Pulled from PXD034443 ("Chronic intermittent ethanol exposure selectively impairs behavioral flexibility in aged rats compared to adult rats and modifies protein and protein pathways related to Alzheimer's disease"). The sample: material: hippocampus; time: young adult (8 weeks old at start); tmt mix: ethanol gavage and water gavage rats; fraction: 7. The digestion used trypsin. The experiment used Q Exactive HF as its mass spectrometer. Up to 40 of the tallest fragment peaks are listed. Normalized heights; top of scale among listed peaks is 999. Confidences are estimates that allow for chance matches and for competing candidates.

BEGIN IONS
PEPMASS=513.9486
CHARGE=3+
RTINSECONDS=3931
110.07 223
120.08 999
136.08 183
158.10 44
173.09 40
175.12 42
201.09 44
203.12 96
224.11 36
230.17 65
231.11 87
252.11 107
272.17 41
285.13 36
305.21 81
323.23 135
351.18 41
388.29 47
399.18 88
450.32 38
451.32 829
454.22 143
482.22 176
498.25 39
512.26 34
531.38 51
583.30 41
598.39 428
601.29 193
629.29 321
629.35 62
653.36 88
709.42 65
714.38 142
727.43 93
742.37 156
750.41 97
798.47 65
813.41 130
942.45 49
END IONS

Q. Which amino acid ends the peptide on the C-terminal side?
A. K, that is, lysine.

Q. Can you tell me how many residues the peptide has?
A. 10 residues in total.

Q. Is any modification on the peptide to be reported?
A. Yes. To report: a TMTpro tag on K10.

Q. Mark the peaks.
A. y(1) = 451.32, y(2) = 598.39, y(3) = 727.43, y(4) = 798.47, b(4) = 482.22, b(5) = 629.29, b(6) = 742.37, b(7) = 813.41, b(8) = 942.45, y(3)-H2O = 709.42, a(2) = 203.12, a(4) = 454.22, a(5) = 601.29, a(6) = 714.38, internal AE-CO = 173.09, internal AE = 201.09, internal NH-CO = 224.11, internal NH = 252.11, internal HF = 285.13, internal VNH = 351.18, internal NHF = 399.18, internal VNHF = 498.25, internal NHFI = 512.26, immonium H = 110.07, immonium F = 120.08, tag ion = 305.21

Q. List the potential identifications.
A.
#1 MVNHFIAEFK(tmtpro)	near certain, 99%

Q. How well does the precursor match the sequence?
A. The error is 0.0 ppm relative to the theoretical m/z of 513.9486.

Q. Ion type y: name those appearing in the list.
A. y1, y2, y3 and y4.

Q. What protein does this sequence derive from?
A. Heat shock cognate 71 kDa protein (Hspa8, P63018), residues 237 to 246; number of other genes with the same peptide: 5.

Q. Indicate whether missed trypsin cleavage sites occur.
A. Missed sites: 0.